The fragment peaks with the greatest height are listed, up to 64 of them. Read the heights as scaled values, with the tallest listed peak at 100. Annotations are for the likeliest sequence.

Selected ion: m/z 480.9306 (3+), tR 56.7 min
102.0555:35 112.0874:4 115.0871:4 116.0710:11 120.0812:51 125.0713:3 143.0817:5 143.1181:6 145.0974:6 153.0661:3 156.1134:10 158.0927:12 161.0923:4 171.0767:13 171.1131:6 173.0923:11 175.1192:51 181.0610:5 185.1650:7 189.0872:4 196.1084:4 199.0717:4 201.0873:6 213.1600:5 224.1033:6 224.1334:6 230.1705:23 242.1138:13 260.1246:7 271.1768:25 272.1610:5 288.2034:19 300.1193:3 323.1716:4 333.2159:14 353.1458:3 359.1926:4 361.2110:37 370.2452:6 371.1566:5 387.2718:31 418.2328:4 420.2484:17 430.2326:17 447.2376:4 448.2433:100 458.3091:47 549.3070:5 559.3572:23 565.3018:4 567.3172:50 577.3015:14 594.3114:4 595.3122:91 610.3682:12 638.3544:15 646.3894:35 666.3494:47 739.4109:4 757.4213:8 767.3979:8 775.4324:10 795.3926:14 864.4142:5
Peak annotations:
m/z 175.1192: y1+ +R
m/z 288.2034: y2+ +L
m/z 387.2718: y3+ +V
m/z 458.3091: y4+ +A
m/z 559.3572: y5+ +T
m/z 646.3894: y6+ +S
m/z 775.4324: y7+ +E
m/z 361.2110: b1+ +(+229.16)-M
m/z 448.2433: b2+ +S
m/z 595.3122: b3+ +F
m/z 666.3494: b4+ +A
m/z 795.3926: b5+ +E
m/z 158.0927: y1-NH3+
m/z 271.1768: y2-NH3+
m/z 370.2452: y3-NH3+
m/z 757.4213: y7-H2O+
m/z 430.2326: b2-H2O+
m/z 577.3015: b3-H2O+
m/z 864.4142: b6-H2O+
m/z 333.2159: a1+
m/z 420.2484: a2+
m/z 567.3172: a3+
m/z 638.3544: a4+
m/z 767.3979: a5+
m/z 143.1181: int AV-CO
m/z 145.0974: int TA-CO
m/z 161.0923: int ST-CO
m/z 171.0767: int ST-H2O
m/z 171.1131: int AV
m/z 173.0923: int TA
m/z 185.1650: int VL-CO
m/z 189.0872: int ST
m/z 201.0873: int AE
m/z 213.1600: int VL
m/z 242.1138: int STA-H2O
m/z 260.1246: int STA
m/z 272.1610: int TAV
m/z 359.1926: int STAV
m/z 102.0555: imm E
m/z 112.0874: imm R-NH3
m/z 120.0812: imm F
m/z 230.1705: cleaved tag
Shortlist:
* (+229.16)-MSFAESTAVLR, probability 99%
Formula: C60[13C]4H106N15[15N]O19S; Calculated mass: 1439.7645 Da; Bonds covered: 10 of 10; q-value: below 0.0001; From protein: Titin (Ttn, A2ASS6); Residues: 5236-5246

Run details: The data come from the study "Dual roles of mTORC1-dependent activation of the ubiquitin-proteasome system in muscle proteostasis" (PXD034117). Source organism: Mus musculus. Recorded for this sample: material: skeletal muscle. The digestion used trypsin. MS/MS acquired on Q Exactive HF.